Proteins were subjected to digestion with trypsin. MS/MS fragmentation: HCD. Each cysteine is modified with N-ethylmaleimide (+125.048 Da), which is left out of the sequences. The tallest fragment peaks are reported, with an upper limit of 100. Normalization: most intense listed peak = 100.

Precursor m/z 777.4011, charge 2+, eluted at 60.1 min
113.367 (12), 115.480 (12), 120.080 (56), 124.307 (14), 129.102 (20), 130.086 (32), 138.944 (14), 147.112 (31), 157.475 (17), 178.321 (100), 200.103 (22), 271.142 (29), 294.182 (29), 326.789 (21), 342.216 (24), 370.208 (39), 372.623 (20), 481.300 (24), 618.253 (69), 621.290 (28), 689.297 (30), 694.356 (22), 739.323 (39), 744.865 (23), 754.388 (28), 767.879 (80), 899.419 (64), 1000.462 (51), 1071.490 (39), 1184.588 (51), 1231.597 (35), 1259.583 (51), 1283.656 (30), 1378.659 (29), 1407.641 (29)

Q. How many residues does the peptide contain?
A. Residue count: 16.

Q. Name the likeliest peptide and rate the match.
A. AGAAVIATPIAPYDHS
Certainty: 99%

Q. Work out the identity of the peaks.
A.
* 200.103 = b3
* 271.142 = b4
* 370.208 = b5
* 618.253 = y5
* 689.297 = y6
* 899.419 = y8
* 1000.462 = y9
* 1071.490 = y10
* 1184.588 = y11
* 1283.656 = y12

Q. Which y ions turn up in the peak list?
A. y5, y6, y8, y9, y10, y11 and y12.

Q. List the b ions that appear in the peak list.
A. b3, b4 and b5.

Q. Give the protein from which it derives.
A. Sulfate adenylyltransferase (MET3, A0A061AY81, Rhodotorula toruloides), residues 469 to 484 (shared; other genes: 1).